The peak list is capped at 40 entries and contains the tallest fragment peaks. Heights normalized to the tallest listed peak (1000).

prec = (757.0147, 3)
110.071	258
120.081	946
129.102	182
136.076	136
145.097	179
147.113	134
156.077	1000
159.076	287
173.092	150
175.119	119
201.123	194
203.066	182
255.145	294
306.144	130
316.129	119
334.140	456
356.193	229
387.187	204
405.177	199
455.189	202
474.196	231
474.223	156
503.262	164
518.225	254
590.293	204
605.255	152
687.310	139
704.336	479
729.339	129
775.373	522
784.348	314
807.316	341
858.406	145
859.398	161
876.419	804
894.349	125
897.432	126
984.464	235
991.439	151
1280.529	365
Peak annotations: 156.077 y1; 255.145 y2; 356.193 y3; 503.262 y4; 590.293 y5; 704.336 y6; 775.373 y7; 159.076 b2; 387.187 b4; 474.223 b5; 729.339 b8; 991.439 b10; 1280.529 b13; 687.310 y6-NH3; 859.398 y8-NH3; 858.406 b9-H2O; 145.097 int. TA-CO; 173.092 int. TA; 201.123 int. TV; 203.066 int. DS; 306.144 int. TGF; 518.225 int. PTGFD; 605.255 int. PTGFDS; 110.071 imm H; 120.081 imm F
Candidates, best first:
1) TGLDSPTGFDSSDITANSFTVH (99%)
Mods: none | Molecular formula: C97H145N25O38 | Theoretical neutral mass: 2268.0182 Da | Intensity explained: 66% | Taxon: Mus musculus | Residues the ladder does not order: T1-G2, L3-D4, P6-G8, F9-D10, S11-D13, I14-T15

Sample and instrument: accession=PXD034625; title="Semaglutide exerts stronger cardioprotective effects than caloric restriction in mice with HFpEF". Sample source (organism): Mus musculus. Experimental condition: material: blood plasma. Cleavage enzyme: trypsin. Fragment ions were generated by HCD.